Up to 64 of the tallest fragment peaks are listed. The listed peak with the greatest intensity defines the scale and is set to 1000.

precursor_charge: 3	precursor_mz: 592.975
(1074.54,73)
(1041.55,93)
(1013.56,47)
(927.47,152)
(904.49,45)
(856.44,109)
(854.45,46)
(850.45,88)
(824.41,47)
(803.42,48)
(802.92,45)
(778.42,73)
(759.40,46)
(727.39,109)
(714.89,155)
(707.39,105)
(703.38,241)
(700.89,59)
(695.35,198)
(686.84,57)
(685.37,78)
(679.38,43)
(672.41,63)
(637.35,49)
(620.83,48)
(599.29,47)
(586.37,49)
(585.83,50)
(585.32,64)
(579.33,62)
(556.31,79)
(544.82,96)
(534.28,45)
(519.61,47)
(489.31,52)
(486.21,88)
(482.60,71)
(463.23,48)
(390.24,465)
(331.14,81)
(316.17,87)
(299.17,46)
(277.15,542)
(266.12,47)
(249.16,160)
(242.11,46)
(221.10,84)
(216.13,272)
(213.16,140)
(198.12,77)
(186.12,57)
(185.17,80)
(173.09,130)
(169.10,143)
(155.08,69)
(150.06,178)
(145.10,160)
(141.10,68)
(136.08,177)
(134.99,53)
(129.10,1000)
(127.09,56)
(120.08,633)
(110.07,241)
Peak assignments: {"150.06": "y1+ +M", "221.10": "y2+ +A", "486.21": "y4+ +HQ", "599.29": "y5+ +L", "727.39": "y6+ +K", "856.44": "y7+ +E", "927.47": "y8+ +A", "1074.54": "y9+ +F", "695.35": "y12++ +PAF", "759.40": "y13++ +K", "802.92": "y14++ +S", "173.09": "b2+ +AT", "556.31": "b6+", "703.38": "b7+ +F", "850.45": "b8+ +F", "714.89": "b13++", "331.14": "y3-H2O+", "686.84": "y12-NH3++", "155.08": "b2-H2O+", "242.11": "b3-H2O+", "685.37": "b7-H2O+", "637.35": "b12-H2O++", "145.10": "a2+", "316.17": "internal PAF", "463.23": "internal PAFF", "110.07": "imm(H)", "120.08": "imm(F)", "803.42": "y14++ isotope"}
Ranking:
- ATSKPAFFAEKLHQAM	0.99
Elemental formula: C81H125N21O22S
Intensity explained: 43%
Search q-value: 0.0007
Protein: Annexin A1 (ANXA1, P04083)
Organism: Homo sapiens
Measured neutral mass: 1775.903 Da

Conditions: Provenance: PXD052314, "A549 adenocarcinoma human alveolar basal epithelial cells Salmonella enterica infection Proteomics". The study's record names Escherichia coli and Homo sapiens. Sample conditions: strain: A549; material: cells. Peptides analyzed as is, no protease digest. Fragmentation by HCD; spectra measured on Orbitrap Exploris 480.